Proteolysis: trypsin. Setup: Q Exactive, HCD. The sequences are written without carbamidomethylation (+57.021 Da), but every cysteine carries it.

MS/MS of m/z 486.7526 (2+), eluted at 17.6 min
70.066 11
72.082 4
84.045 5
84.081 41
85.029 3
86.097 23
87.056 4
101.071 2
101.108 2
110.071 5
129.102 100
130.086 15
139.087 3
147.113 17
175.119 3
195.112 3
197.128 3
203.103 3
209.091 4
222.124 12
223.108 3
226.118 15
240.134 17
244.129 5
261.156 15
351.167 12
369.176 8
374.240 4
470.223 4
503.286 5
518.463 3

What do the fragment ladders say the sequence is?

The precursor appears at m/z 486.7526 with charge 2+; its neutral mass is 971.491 Da.

Series: y; read from: C-terminus; start: water plus a proton (19.018):
y1 147.113: +128.095 = K
y2 261.156: +114.043 = N
y3 374.240: +113.084 = L/I
y4 503.286: +129.046 = E
The last y ion falls 469.21 short of MH+, which corresponds to an unassigned stretch

With a proton (1.007) as the starting point, the b ladder from the N-terminus reads:
b? 240.134: +239.127 = an unassigned stretch
b? 369.176: +129.042 = E
b? 470.223: +101.047 = T

Sequence with mass gaps: <239.127>ETELNK. L is written for L/I.

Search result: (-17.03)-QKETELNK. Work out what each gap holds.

(-17.03)-QK weighs 239.127, for the gap of 239.127.
Total: 971.492 Da calculated, 971.491 Da from the precursor.

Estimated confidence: 0.99
Marked peaks: 84.045 is a1; 84.081 is Imm-K-NH3; 86.097 is Imm-L/I; 87.056 is Imm-N; 101.071 is Imm-Q; 101.108 is Imm-K; 129.102 is y1-H2O; 130.086 is y1-NH3; 147.113 is y1; 222.124 is b2-H2O; 223.108 is b2-NH3; 240.134 is b2; 244.129 is y2-NH3; 261.156 is y2; 351.167 is b3-H2O; 369.176 is b3; 374.240 is y3; 470.223 is b4; 503.286 is y4